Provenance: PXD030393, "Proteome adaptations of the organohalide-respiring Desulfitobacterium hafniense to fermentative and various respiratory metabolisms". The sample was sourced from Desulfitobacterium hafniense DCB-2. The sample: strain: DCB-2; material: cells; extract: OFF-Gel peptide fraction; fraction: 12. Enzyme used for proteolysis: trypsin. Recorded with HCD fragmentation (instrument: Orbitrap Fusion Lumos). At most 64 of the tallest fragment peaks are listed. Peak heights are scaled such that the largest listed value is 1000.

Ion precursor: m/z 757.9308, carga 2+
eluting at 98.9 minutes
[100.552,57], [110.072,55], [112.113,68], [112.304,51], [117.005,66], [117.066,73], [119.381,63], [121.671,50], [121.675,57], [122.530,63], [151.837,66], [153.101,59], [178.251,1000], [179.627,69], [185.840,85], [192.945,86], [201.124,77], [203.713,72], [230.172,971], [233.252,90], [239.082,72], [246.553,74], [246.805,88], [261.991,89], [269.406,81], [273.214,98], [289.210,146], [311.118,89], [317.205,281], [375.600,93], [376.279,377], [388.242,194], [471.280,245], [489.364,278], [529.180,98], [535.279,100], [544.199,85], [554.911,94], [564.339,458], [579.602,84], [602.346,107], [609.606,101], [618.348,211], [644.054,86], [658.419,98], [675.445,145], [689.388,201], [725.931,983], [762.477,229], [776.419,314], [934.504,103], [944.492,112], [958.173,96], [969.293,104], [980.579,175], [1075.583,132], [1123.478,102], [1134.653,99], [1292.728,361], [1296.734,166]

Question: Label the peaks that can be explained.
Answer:
ion	m/z
cleaved tag	230.17
a1	289.21
b1	317.21
y1	376.28
b2	388.24
b3-64	471.28
y2	489.36
b3	535.28
b4-64	618.35
y3-17	658.42
y3	675.45
b5-64	689.39
precursor-64(2+)	725.93
y4	762.48
b6-64	776.42
y6	980.58
b8-64	1075.58
y8-64	1134.65

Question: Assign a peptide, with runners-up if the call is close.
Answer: [+229.1629]-SAM[+15.9949]FASWLK[+229.1629] [0.99]

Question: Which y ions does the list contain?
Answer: y1, y2, y3, y4 and y6.

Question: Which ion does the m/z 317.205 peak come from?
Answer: It is b1 at m/z 317.205: the first residue (S), charge 1+.

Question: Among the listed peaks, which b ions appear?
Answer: b1, b2 and b3.

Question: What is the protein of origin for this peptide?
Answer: Glycosyl transferase group 1 (Dhaf_4499, B8FWK2), residues 120 to 128.